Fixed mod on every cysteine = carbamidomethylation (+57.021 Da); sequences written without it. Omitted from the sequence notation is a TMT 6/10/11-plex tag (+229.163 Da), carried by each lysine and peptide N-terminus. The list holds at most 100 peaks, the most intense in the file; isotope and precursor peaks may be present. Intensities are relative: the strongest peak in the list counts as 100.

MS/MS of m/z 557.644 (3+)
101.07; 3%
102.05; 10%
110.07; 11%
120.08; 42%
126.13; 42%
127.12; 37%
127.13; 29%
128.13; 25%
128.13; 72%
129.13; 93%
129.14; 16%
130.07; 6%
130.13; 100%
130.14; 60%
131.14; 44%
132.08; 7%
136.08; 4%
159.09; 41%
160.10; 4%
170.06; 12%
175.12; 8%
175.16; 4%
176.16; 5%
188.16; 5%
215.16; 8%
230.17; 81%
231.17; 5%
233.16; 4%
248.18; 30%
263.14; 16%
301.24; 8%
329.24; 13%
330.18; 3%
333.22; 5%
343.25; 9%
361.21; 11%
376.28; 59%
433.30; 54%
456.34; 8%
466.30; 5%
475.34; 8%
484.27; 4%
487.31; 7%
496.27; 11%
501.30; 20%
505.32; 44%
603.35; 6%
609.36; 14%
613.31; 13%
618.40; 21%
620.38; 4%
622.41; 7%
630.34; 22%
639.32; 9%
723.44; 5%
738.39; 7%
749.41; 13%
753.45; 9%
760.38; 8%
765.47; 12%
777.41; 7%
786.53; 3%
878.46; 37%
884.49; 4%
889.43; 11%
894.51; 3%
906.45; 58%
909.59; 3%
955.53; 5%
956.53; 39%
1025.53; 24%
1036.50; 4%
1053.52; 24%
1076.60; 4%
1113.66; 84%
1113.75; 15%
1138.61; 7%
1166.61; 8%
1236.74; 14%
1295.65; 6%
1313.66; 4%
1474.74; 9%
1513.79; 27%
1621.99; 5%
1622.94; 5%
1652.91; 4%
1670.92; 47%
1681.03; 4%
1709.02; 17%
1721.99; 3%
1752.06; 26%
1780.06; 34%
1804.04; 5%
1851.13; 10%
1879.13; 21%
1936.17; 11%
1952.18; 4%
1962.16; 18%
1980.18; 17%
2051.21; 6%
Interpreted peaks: y1 376.28; y2 505.32; y3 618.40; y4 765.47; y5 894.51; b2 501.30; b3 630.34; b4 777.41; b5 906.45; b6 1053.52; b7 1166.61; b8 1295.65; y2-H2O 487.31; b2-NH3 484.27; b3-NH3 613.31; b4-NH3 760.38; b5-NH3 889.43; b6-NH3 1036.50; b8-H2O²⁺ 639.32; a4 749.41; a5 878.46; a6 1025.53; a7 1138.61; prec 1670.92; immonium E 102.05; immonium F 120.08; whole tag 230.17; tag reporter 126.13; tag reporter 127.12; tag reporter 127.13; tag reporter 128.13; tag reporter 128.13; tag reporter 129.13; tag reporter 129.14; tag reporter 130.13; tag reporter 130.14; tag reporter 131.14; whole tag isotope 231.17
Likeliest peptide: RDEFEFLEK
Match confidence: 99%
Intensity explained: 60%; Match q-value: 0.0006; Source protein: E3 ubiquitin/ISG15 ligase TRIM25 (TRIM25, Q14258); Position in protein: 302-310; Taxon: Homo sapiens

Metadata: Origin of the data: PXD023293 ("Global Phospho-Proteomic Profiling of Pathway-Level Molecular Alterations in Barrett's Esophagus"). In terms of species, the sample is from Homo sapiens. Experimental condition: material: esophageal biopsy; multiplexed: Barrett's esophagus, paired adjacent normal and non-Barrett's control biopsies. The peptides result from digestion with trypsin. Measured on Q Exactive HF-X. These are deconvoluted peaks, so an ion of higher charge, the precursor included, can appear at its 1+ m/z.